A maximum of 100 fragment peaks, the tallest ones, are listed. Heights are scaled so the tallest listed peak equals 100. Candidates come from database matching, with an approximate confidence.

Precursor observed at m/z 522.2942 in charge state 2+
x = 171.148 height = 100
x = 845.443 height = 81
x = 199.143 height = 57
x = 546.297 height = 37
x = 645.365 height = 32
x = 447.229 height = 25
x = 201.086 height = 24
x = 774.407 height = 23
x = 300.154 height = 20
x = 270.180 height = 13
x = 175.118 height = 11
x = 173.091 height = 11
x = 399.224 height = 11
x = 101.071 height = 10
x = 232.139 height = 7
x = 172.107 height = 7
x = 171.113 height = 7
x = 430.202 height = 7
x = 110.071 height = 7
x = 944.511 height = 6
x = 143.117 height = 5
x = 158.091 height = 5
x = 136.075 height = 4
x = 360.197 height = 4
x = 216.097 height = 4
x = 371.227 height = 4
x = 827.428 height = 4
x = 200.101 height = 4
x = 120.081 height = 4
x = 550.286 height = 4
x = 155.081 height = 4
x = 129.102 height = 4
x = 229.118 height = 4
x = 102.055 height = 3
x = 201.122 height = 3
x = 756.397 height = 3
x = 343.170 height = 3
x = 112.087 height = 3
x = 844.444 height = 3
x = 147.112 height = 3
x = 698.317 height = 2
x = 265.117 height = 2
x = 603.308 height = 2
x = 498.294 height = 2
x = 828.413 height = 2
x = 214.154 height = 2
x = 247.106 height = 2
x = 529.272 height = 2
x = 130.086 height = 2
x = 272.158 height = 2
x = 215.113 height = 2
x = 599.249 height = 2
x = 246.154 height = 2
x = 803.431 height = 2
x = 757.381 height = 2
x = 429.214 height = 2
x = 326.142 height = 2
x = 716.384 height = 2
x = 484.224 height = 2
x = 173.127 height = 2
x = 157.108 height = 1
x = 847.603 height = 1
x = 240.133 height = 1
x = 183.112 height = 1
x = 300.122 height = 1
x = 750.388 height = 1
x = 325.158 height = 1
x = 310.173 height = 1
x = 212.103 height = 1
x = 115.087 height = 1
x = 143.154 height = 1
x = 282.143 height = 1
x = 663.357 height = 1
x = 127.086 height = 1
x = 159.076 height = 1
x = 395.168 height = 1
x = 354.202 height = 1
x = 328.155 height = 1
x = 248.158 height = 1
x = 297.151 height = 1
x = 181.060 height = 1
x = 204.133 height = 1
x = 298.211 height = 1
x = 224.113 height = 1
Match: VVAEVVSQGR (prob. 0.99)
Theoretical neutral mass: 1042.5771 Da
Error: -3.1 ppm
Bonds covered: 9 of 9
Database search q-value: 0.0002
Precursor neutral mass: 1042.574 Da
Identified fragments:
mz,ion
171.148,a2
845.443,y8
199.143,b2
546.297,y5
645.365,y6
447.229,y4
201.086,int. AE
774.407,y7
300.154,int. VAE
270.180,b3
175.118,y1
173.091,int. AE-CO
399.224,b4
101.071,immonium Q
232.139,y2
171.113,int. VA
430.202,y4-NH3
944.511,y9
143.117,int. VA-CO
158.091,y1-NH3
360.197,y3
216.097,int. SQ
371.227,a4
827.428,y8-H2O
229.118,int. EV
102.055,immonium E
201.122,int. EV-CO
756.397,y7-H2O
343.170,y3-NH3
112.087,immonium R-NH3
498.294,b5
828.413,y8-NH3
529.272,y5-NH3
215.113,y2-NH3
757.381,y7-NH3
429.214,y4-H2O
157.108,y1-H2O
282.143,int. VAE-H2O

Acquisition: Proteolysis was carried out with trypsin. Which instrument and fragmentation? Q Exactive HF and HCD.